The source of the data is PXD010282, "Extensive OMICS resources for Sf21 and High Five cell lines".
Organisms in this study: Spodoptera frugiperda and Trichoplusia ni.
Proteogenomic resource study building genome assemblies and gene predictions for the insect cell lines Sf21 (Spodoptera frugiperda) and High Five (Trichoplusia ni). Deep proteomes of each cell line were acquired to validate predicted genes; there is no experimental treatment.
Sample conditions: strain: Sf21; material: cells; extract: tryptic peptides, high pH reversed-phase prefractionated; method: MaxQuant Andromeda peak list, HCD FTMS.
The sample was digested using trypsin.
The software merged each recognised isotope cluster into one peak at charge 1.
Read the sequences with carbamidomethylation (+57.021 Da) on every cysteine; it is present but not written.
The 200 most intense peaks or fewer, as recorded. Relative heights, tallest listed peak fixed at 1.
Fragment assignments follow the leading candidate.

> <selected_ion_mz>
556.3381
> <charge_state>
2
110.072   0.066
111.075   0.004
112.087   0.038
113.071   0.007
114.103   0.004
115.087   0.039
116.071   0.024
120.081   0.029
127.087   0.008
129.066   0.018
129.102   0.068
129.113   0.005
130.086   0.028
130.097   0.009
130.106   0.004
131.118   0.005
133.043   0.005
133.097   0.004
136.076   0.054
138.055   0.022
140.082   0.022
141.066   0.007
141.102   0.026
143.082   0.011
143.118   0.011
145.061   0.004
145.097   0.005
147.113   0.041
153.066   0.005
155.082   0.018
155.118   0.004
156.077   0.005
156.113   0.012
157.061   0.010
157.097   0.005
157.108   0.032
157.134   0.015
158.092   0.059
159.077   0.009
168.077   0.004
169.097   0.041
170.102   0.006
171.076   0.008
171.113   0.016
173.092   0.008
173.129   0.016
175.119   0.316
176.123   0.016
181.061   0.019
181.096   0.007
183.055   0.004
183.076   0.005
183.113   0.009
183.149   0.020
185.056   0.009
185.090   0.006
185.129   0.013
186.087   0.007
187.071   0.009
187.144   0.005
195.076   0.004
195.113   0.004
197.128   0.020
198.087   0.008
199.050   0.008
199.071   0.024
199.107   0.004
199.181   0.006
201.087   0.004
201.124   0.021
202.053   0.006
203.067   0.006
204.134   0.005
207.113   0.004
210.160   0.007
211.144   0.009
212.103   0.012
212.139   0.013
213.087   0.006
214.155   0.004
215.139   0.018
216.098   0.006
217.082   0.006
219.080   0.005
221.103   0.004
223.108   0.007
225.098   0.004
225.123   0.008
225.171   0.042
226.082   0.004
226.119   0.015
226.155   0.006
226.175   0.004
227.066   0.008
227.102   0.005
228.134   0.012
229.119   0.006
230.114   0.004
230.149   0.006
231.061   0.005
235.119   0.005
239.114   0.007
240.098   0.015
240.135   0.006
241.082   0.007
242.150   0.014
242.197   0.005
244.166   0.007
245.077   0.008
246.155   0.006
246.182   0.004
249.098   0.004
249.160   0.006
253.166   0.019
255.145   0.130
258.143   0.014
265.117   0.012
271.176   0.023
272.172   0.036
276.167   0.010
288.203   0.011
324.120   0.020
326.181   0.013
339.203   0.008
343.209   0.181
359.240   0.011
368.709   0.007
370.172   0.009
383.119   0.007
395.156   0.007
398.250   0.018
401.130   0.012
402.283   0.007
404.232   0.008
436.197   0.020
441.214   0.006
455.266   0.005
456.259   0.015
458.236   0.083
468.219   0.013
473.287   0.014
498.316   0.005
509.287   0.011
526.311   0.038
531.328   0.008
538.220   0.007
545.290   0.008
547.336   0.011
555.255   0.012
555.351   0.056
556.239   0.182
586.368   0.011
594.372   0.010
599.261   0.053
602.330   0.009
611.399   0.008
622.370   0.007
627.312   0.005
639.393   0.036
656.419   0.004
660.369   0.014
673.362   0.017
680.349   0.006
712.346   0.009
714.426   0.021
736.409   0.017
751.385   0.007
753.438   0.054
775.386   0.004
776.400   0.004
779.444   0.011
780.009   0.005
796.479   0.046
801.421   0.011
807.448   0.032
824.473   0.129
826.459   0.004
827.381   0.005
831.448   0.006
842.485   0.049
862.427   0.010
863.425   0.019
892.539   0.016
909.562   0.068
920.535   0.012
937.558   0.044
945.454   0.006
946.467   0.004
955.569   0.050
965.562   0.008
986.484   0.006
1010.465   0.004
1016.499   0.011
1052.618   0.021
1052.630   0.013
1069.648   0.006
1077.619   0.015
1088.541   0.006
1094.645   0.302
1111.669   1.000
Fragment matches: 175.119 -> y1 +R; 288.203 -> y2 +I; 359.240 -> y3 +A; 473.287 -> y4 +N; 586.368 -> y5 +L; 714.426 -> y6 +Q; 842.485 -> y7 +Q; 955.569 -> y8 +L; 398.250 -> b3 +RLQ; 526.311 -> b4 +Q; 639.393 -> b5 +L; 753.438 -> b6 +N; 824.473 -> b7 +A; 937.558 -> b8 +I; 157.108 -> y1-H2O; 158.092 -> y1-NH3; 271.176 -> y2-NH3; 456.259 -> y4-NH3; 253.166 -> b2-NH3; 509.287 -> b4-NH3; 255.145 -> b4-NH3(2+); 622.370 -> b5-NH3; 736.409 -> b6-NH3; 368.709 -> b6-NH3(2+); 807.448 -> b7-NH3; 404.232 -> b7-NH3(2+); 920.535 -> b8-NH3; 129.113 -> a1; 242.197 -> a2; 498.316 -> a4; 611.399 -> a5; 796.479 -> a7; 909.562 -> a8; 547.336 -> prec-H2O(2+); 1111.669 -> prec; 112.087 -> imm R-NH3; 176.123 -> y1 M+1
Peptide: RLQQLNAIR
Estimated confidence: very strong
Monoisotopic mass: 1110.6622 Da; Mass error: -0.5 ppm; Share of listed intensity explained: 48%; Bond coverage: 8 of 8; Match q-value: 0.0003; Observed mass: 1110.662 Da; Residues the ladder does not order: none